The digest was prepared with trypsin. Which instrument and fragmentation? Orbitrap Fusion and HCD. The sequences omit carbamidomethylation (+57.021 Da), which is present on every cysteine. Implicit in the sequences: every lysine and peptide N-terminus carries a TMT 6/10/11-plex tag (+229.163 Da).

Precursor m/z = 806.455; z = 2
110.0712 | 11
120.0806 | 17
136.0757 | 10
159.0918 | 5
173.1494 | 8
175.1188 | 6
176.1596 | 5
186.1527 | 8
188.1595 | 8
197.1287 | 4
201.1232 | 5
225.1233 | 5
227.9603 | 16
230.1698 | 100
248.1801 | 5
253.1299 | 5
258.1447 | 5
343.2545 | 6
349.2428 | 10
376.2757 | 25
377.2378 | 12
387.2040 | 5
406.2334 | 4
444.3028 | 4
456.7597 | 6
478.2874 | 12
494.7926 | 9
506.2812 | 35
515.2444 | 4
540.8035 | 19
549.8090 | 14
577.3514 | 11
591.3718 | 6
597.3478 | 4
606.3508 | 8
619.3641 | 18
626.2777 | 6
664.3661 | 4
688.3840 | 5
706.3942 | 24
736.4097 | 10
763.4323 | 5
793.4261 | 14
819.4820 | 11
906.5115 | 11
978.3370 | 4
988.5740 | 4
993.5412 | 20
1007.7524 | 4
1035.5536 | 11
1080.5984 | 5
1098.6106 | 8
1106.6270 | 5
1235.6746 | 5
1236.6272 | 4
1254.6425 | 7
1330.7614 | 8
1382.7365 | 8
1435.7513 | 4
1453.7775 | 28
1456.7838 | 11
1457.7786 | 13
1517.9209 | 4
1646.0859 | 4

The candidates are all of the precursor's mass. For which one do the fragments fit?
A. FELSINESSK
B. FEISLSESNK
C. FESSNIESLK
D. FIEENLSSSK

(B)
Matched b and y ion counts: 12 for A, 14 for B, 6 for C and 6 for D.

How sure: 0.99
Fragment annotation: 120.08: F immonium, 230.17: whole tag, 349.24: a1, 376.28: y1, 377.24: b1, 478.29: a2, 506.28: b2, 577.35: y3, 591.37: a3, 619.36: b3, 688.38: b4-H2O, 706.39: b4, 793.43: y5, 819.48: b5, 906.51: b6, 993.54: y7, 1035.55: b7, 1106.63: y8, 1235.67: y9, 1236.63: b9